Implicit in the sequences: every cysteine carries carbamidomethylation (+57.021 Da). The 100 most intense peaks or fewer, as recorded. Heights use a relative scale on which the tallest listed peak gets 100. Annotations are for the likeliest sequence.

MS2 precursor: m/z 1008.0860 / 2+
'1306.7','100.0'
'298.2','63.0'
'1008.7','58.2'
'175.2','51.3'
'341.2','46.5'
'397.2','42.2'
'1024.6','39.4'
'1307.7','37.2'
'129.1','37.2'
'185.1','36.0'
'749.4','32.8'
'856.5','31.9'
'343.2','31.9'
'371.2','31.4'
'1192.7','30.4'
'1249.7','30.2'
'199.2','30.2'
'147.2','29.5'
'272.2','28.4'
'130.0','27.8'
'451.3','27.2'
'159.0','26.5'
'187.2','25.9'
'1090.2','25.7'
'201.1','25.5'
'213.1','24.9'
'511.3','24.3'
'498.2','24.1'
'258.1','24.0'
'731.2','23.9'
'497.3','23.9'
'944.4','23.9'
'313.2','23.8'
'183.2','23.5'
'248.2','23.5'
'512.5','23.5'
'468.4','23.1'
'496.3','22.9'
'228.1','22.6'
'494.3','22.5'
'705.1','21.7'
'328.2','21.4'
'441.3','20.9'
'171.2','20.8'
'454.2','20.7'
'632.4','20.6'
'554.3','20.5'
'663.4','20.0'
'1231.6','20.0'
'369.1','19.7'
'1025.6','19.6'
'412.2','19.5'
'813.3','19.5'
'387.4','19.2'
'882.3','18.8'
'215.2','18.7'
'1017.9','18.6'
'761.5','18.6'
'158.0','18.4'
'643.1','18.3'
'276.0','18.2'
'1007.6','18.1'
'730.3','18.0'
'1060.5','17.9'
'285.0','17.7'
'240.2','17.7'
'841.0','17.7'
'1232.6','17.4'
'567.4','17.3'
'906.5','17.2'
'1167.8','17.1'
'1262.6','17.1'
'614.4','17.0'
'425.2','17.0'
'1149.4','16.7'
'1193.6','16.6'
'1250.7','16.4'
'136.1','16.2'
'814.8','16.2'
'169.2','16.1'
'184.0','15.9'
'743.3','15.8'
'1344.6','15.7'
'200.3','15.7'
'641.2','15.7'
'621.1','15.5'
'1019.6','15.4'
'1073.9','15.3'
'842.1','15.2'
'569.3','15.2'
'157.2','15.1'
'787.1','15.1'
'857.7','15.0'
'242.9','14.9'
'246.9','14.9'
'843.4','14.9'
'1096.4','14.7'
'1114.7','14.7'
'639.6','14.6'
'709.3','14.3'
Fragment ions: 157.2 a2 or y1-H2O, 175.2 y1, 185.1 b2, 298.2 b3, 341.2 y3-H2O, 397.2 b4, 468.4 a5, 496.3 b5, 749.4 b8-NH3, 856.5 y8, 857.7 y8 13C, 1024.6 y10, 1025.6 y10 13C, 1192.7 y12, 1193.6 y12 13C, 1249.7 y13, 1250.7 y13 13C, 1306.7 y14, 1307.7 y14 13C
Interpretation: ALLVVNVGGPAPAPETLGALR, 0.99
PTMs: none; Formula: C91H155N25O26; Theoretical neutral mass: 2014.1575 Da; Error: -0.0 ppm; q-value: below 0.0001; Organism: Mycolicibacterium smegmatis; Residues whose order the peaks leave open: A1-L2, N6-V7, P10-A11, P12-A13, P14-L20

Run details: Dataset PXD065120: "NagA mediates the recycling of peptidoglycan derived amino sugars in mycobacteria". Organism of origin: Mycolicibacterium smegmatis. Experimental condition: material: whole cells; medium: Middlebrook 7H9; time: mid-exponential phase (OD600 0.8); genotype: nagA deletion mutant. The peptides result from digestion with trypsin. The instrument used was Orbitrap Fusion. Low-resolution MS/MS; allow 0.5 m/z on fragment masses.